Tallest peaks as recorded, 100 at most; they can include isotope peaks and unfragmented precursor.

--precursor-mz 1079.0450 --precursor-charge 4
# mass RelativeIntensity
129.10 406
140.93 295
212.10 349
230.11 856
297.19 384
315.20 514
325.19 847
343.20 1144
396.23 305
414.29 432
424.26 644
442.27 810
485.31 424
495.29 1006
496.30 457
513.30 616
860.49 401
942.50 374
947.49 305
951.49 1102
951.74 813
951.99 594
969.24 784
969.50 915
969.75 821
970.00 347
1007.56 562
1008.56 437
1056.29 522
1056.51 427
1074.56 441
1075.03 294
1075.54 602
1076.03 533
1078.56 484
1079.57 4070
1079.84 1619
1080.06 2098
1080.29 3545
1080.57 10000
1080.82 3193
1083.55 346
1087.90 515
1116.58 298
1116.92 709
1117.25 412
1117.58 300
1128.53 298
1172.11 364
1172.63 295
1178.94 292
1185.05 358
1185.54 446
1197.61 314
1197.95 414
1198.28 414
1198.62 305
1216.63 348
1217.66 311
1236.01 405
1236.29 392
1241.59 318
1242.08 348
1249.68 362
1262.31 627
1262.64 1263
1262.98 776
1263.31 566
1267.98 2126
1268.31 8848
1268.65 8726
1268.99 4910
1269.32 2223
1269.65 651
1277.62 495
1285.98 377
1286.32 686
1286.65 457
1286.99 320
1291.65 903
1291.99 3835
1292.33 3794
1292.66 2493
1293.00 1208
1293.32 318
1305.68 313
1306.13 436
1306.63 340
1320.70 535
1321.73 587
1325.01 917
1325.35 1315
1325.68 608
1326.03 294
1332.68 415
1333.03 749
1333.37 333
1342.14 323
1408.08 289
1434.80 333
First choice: AGTLVAPNGWSPEHGPREDGVMHDQQLIAELFSNTIKAAR [possible]; AGTLVAPNGWSPEHGPREDGVMHDQQIIAELFSNTIKAAR [possible]
I/L variants: identical fragment masses.
Peak identities, taking the likeliest candidate: b3-H2O (212.10), b3 (230.11), a4 (315.20), b4-H2O (325.19), b4 (343.20), b5-H2O (424.26), b5 (442.27), a6 (485.31), b6-H2O (495.29), b6-H2O isotope (496.30), b6 (513.30), y8 (860.49), y9 (1007.56), y9 isotope (1008.56), y11 (1249.68)

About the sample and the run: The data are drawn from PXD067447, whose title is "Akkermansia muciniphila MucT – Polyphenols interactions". The sample was obtained from Akkermansia muciniphila ATCC BAA-835. The sample: strain: MucT (ATCC BAA-835); material: cells; medium: basal medium; treatment: vehicle control; time: 21 h. For digestion, trypsin was used. How were the spectra acquired? On Orbitrap Exploris 480, using HCD.